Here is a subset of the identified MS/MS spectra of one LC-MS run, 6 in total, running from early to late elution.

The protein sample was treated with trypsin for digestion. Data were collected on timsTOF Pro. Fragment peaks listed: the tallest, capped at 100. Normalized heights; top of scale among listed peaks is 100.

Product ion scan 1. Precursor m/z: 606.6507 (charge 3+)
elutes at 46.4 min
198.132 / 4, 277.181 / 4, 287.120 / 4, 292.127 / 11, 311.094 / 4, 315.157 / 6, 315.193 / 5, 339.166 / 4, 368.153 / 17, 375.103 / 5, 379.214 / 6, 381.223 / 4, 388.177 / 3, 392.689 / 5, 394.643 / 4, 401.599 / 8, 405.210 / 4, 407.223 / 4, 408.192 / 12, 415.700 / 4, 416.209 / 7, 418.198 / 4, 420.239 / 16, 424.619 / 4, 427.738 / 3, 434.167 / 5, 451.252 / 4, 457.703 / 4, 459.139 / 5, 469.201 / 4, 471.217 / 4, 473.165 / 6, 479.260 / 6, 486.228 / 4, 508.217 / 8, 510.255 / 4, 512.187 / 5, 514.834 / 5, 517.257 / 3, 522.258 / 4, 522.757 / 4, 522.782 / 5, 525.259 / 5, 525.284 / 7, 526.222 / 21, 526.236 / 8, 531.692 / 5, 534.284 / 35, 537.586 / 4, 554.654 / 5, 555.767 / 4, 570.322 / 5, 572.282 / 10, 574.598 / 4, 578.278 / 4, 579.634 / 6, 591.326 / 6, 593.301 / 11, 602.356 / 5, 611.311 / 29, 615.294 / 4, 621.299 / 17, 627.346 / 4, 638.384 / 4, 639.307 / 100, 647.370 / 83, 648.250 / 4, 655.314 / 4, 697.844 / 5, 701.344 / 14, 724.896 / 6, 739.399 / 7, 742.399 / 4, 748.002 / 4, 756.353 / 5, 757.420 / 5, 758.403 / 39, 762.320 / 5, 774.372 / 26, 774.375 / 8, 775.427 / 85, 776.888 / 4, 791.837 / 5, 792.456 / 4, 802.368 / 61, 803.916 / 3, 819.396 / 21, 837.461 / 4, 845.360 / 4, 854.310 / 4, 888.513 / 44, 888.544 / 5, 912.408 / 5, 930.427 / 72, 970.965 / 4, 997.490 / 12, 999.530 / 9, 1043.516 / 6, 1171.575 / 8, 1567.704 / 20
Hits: {"TEHTGLYQLQSNSVIK": 0.99}
Modified residues: none; Precursor error: -0.9 ppm
Interpreted peaks:
292.13 → int(YQ)
368.15 → b3
379.21 → y7-18^2+
388.18 → int(SNSV)
405.21 → int(LYQ)
469.20 → b4
508.22 → b5-18
522.26 → b9^2+
522.76 → b9^2+ M+1
526.22 → b5
611.31 → a6
621.30 → b6-18
639.31 → b6
647.37 → y6
757.42 → y7-18
758.40 → y7-17
774.38 → a7
775.43 → y7
802.37 → b7
888.51 → y8
912.41 → b8-18
930.43 → b8
999.53 → y9-17
1043.52 → b9
1171.58 → b10

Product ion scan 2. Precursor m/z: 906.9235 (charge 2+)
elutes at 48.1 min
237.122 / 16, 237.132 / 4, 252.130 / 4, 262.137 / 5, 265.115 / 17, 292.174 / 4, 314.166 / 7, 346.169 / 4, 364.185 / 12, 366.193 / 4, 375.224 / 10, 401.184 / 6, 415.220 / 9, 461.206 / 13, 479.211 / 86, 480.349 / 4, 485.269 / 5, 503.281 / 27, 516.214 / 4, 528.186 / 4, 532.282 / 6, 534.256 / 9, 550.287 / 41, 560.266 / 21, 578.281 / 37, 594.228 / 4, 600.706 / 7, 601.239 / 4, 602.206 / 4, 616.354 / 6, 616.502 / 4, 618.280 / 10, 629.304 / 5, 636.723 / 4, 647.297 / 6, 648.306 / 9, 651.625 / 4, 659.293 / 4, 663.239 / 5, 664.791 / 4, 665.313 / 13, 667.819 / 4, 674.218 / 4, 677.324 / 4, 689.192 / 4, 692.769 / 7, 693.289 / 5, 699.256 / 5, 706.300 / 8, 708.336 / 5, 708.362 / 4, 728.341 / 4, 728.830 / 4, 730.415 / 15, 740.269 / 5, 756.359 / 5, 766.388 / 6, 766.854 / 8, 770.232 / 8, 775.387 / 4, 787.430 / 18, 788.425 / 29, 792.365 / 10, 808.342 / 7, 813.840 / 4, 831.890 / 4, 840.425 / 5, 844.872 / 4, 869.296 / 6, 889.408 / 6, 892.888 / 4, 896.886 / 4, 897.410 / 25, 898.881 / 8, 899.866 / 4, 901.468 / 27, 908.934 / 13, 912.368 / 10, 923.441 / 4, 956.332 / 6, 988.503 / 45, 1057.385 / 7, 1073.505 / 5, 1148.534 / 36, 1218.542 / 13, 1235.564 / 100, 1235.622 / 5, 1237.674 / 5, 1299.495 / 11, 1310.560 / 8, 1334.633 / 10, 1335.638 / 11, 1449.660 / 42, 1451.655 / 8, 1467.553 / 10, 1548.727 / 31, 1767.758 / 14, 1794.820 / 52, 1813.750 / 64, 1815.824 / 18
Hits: {"TYVDVSC(cam)SNGNLQIDK": 0.99}
Modified residues: carbamidomethylation on C7; Precursor error: -1.9 ppm
Interpreted peaks:
237.12 → a2
262.14 → y2
265.12 → b2
364.19 → b3
375.22 → y3
461.21 → b4-18
479.21 → b4
485.27 → y4-18
503.28 → y4
550.29 → a5
560.27 → b5-18
578.28 → b5
618.28 → y11^2+
647.30 → b6-18
665.31 → b6
667.82 → y12^2+
730.42 → y6
787.43 → y7
901.47 → y8
912.37 → b8
988.50 → y9
1148.53 → y10
1218.54 → y11-17
1235.56 → y11
1310.56 → b12
1334.63 → y12
1335.64 → y12 M+1
1449.66 → y13
1548.73 → y14

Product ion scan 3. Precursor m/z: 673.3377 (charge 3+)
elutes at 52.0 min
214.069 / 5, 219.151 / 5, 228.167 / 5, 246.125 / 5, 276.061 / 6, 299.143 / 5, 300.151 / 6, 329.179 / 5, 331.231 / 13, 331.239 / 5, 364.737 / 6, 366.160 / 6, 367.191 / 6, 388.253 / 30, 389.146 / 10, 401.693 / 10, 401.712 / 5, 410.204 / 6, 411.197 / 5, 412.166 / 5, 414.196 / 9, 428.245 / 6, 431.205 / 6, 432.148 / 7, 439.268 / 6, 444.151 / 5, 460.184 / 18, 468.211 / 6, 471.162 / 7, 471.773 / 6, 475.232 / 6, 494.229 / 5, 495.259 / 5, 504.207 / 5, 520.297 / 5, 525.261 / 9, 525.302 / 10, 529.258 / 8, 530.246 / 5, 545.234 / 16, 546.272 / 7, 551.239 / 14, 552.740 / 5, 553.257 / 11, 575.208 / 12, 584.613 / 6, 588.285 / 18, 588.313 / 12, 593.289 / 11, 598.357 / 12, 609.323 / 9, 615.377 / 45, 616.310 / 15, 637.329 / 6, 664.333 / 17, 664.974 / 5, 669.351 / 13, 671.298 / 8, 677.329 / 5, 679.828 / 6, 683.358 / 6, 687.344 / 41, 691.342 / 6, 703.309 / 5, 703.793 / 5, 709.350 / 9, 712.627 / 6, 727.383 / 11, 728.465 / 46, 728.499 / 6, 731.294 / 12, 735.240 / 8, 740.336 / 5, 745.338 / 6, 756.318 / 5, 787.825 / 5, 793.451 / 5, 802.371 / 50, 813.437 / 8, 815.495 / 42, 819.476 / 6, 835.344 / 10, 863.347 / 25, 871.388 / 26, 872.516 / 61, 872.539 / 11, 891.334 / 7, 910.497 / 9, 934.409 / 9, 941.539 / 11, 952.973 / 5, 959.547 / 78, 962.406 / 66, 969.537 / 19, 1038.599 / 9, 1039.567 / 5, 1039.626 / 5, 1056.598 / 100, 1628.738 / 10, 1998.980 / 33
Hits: {"VKDC(cam)IADC(cam)PSGSINLGIAK": 0.99}
Modified residues: carbamidomethylation on C4 and carbamidomethylation on C8; Precursor error: -3.0 ppm
Interpreted peaks:
228.17 → b2
276.06 → int(DC(cam))
300.15 → b5-17^2+
331.23 → y3
364.74 → y7^2+
388.25 → y4
389.15 → int(DC(cam)I)
401.69 → b7^2+
428.25 → y9-17^2+
444.15 → int(ADC(cam)P)
460.18 → int(DC(cam)IA)
471.77 → y10-17^2+
520.30 → y11-17^2+
588.31 → a5
598.36 → y6-17
615.38 → y6
616.31 → b5
687.34 → b6
728.47 → y7
802.37 → b7
815.50 → y8
872.52 → y9
934.41 → a8
941.54 → y10-18
959.55 → y10
962.41 → b8
1038.60 → y11-18
1039.57 → y11-17
1056.60 → y11

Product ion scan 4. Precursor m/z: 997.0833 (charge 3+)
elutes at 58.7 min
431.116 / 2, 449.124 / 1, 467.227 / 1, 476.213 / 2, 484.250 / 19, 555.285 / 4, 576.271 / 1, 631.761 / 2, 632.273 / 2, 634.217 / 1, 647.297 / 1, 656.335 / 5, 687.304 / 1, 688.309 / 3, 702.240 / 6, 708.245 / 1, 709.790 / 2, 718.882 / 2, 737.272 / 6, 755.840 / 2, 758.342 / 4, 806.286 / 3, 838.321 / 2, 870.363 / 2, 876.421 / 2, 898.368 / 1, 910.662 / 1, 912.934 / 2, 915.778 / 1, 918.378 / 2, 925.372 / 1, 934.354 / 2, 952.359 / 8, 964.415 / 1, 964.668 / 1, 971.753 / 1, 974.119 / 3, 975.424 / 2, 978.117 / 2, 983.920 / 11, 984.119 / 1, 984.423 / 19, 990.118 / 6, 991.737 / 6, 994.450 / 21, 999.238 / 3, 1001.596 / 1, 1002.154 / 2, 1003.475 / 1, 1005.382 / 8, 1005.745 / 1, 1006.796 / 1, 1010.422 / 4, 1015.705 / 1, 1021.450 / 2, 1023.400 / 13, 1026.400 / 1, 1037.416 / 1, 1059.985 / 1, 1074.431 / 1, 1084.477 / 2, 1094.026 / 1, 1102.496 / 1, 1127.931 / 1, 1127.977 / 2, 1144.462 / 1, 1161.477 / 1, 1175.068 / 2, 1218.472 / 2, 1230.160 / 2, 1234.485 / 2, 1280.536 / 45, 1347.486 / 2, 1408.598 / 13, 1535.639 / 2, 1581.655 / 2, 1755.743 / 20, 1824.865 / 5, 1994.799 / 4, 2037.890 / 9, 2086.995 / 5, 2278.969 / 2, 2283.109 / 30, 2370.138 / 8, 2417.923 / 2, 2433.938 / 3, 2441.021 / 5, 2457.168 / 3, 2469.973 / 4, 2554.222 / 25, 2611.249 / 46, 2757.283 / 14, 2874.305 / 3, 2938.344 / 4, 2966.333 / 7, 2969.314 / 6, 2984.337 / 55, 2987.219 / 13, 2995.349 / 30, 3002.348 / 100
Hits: {"WNC(cam)FESQAPNPSYQPM(ox)C(cam)GYTAPPDR": 0.90}
Modified residues: carbamidomethylation on C3, oxidation on M16 and carbamidomethylation on C17; Precursor error: +0.5 ppm
Interpreted peaks:
467.23 → y4-17
476.21 → int(PSYQ)
484.25 → y4
555.29 → y5
631.76 → y11-18^2+
656.34 → y6
687.30 → int(PNPSYQ)
737.27 → b5
806.29 → b6-18
876.42 → y8
934.35 → b7-18
952.36 → b7
975.42 → y17-17^2+
983.92 → y17^2+
984.42 → y17^2+ M+1
1005.38 → b8-18
1010.42 → y18-18^2+
1023.40 → b8
1234.49 → b10
1280.54 → y11
1408.60 → y12
1581.66 → b13
1755.74 → y15
2037.89 → y18
2417.92 → b20-17

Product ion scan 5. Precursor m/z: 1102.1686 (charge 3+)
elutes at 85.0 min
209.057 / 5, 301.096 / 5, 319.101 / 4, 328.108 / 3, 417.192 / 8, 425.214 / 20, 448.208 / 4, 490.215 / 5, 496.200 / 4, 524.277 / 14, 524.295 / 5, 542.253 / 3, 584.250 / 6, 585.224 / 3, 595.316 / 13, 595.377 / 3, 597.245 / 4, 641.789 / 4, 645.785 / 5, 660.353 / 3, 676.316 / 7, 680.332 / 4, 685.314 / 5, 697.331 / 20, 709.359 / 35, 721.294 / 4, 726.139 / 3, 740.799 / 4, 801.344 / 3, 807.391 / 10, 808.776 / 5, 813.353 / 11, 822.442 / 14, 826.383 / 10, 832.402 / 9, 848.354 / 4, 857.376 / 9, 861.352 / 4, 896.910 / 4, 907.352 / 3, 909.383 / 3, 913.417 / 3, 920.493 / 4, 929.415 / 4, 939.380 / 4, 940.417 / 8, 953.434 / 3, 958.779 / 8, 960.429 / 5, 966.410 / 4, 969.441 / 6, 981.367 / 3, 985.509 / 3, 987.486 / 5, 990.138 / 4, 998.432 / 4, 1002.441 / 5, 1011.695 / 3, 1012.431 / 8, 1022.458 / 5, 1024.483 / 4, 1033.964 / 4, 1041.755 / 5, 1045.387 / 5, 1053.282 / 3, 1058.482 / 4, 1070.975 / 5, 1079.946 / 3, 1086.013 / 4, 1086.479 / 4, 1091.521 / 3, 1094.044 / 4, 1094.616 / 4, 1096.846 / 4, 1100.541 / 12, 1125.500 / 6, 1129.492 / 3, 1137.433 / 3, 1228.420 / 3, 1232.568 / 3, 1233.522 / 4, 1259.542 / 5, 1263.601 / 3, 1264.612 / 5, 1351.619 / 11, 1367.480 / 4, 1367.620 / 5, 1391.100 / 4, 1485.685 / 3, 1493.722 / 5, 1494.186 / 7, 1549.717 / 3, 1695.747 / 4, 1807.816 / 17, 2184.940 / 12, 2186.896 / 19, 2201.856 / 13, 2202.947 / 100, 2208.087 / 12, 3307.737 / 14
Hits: {"C(cam)SAPPAIENGQLEEESLESYDYLNAVSYR": 0.99}
Modified residues: carbamidomethylation on C1; Precursor error: -1.1 ppm
Interpreted peaks:
301.10 → b3-18
425.21 → y3
524.28 → y4
542.25 → y9-17^2+
584.25 → b6
595.32 → y5
697.33 → b7
709.36 → y6
822.44 → y7
826.38 → b8
940.42 → b9
960.43 → y16-18^2+
969.44 → y16^2+
985.51 → y8
1033.96 → y17^2+
1100.54 → y9
1125.50 → b11
1263.60 → y10
1264.61 → y10 M+1
1367.62 → b13
1493.72 → y26^2+
1807.82 → b17-18

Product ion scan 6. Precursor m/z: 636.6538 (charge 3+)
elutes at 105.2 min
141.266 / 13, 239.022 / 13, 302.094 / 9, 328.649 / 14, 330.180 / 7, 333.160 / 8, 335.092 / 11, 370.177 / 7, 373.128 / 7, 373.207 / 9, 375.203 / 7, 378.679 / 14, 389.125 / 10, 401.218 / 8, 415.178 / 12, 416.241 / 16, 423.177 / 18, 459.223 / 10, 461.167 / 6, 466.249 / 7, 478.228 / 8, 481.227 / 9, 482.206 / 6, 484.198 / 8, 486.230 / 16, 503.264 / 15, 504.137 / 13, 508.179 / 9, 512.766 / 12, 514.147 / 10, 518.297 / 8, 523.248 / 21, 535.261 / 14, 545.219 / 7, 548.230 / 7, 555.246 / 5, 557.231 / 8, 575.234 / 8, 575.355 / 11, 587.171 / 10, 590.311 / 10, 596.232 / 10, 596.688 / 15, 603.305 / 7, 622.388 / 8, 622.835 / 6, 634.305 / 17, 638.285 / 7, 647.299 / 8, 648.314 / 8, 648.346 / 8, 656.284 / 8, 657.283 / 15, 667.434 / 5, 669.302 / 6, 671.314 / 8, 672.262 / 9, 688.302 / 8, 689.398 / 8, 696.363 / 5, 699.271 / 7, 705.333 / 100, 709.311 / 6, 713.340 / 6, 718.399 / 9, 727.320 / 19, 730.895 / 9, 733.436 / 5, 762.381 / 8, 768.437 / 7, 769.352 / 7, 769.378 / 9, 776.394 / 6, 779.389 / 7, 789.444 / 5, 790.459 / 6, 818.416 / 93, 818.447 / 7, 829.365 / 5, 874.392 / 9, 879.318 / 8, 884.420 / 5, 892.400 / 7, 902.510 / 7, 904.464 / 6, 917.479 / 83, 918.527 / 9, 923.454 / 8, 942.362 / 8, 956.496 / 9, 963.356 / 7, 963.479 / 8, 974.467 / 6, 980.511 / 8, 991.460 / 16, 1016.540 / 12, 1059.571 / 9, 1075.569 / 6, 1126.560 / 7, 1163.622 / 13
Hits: {"DADASLTAFVVIAMQEAR": 0.99}
Modified residues: none; Precursor error: -3.3 ppm
Interpreted peaks:
302.09 → b3
373.13 → b4
373.21 → int(ASLT)
375.20 → y3
486.23 → y4-17
503.26 → y4
555.25 → b6-18
634.31 → y5
656.28 → b7-18
688.30 → y6-17
705.33 → y6
727.32 → b8-18
818.42 → y7
874.39 → b9-18
892.40 → b9
917.48 → y8
963.48 → a10
991.46 → b10
1016.54 → y9
1163.62 → y10